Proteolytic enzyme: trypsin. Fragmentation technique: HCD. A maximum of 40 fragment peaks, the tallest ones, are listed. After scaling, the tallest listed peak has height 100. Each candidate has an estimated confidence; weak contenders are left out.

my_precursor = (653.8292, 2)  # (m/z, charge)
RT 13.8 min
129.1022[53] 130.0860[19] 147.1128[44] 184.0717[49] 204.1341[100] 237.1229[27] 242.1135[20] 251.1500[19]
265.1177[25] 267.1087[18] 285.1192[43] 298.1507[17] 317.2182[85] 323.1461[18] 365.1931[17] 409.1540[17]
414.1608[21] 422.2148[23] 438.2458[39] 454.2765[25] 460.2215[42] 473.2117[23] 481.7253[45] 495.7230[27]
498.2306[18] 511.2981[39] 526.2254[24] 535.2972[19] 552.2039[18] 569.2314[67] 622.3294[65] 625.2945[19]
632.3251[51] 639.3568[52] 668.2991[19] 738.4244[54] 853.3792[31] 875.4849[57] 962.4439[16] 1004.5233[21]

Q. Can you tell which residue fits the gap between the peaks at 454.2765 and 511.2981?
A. gap=57.0216; residue=glycine (G); residue mass=57.0215

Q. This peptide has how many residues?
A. Peptide length = 12 residues.

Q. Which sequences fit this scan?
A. [+43.0058]-SATEHVQGHLGK (99%)

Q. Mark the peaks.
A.
y1-H2O 129.1022
y1-NH3 130.0860
y1 147.1128
b2-H2O 184.0717
y2 204.1341
int. HL 251.1500
int. EH 267.1087
b3-H2O 285.1192
y3 317.2182
int. QGH 323.1461
int. HVQ 365.1931
b4-H2O 414.1608
int. HVQG 422.2148
y8 2+ 438.2458
y4 454.2765
b9 2+ 495.7230
y5 511.2981
b5 569.2314
y6-NH3 622.3294
y6 639.3568
b6 668.2991
y7 738.4244
b8 853.3792
y8 875.4849
y9 1004.5233

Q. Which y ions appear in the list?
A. y1, y2, y3, y4, y5, y6, y7, y8 and y9.

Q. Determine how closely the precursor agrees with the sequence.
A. The mass error is +1.0 ppm, as the calculated m/z is 653.8286.